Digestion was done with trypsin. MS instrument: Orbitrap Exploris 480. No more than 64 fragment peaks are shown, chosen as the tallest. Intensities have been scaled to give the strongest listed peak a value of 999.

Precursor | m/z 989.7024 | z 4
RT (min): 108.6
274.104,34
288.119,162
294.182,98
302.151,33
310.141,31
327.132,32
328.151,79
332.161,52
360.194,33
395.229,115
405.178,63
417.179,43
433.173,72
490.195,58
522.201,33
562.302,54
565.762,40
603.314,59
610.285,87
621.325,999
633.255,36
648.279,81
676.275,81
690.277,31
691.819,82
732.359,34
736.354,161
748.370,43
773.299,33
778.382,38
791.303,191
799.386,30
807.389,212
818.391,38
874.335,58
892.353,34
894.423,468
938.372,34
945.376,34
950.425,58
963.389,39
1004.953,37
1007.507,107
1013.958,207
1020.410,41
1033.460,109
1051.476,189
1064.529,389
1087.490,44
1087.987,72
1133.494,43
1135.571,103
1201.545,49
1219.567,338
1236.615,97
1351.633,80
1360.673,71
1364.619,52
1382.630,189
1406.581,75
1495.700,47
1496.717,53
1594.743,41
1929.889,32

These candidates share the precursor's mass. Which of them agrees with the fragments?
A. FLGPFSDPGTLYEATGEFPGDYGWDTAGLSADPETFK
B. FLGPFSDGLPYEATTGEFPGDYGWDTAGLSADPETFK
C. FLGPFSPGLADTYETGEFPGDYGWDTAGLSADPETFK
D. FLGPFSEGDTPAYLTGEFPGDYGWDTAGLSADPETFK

The peptide is FLGPFSEGDTPAYLTGEFPGDYGWDTAGLSADPETFK (D).

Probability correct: 0.99
Peak identities: 621.325 y5; 894.423 y8; 1064.529 y10; 1219.567 b12; 807.389 y7; 1013.958 y19++; 1382.630 b13; 1051.476 b10; 288.119 internal TGE; 736.354 y6; 395.229 y3; 1033.460 b10-H2O; 1007.507 y9; 1135.571 y11; 294.182 y2; 1236.615 y12; 676.275 internal PGDYGW; 1351.633 y13; 328.151 internal PET; 433.173 internal PGDY; 1087.987 y20++ M+1; 603.314 y5-H2O; 490.195 internal PGDYG; 950.425 b9; 562.302 b5; 332.161 internal PFS; 1364.619 b13-H2O; 1201.545 b12-H2O; 1087.490 y20++; 417.179 internal FPGD; 1594.743 y15; 778.382 b7; 1004.953 y19-H2O++; 633.255 internal PFSEGD; 274.104 internal SEG; 302.151 internal GPF; 522.201 internal DYGW; 1929.889 b18; 310.141 internal PET-H2O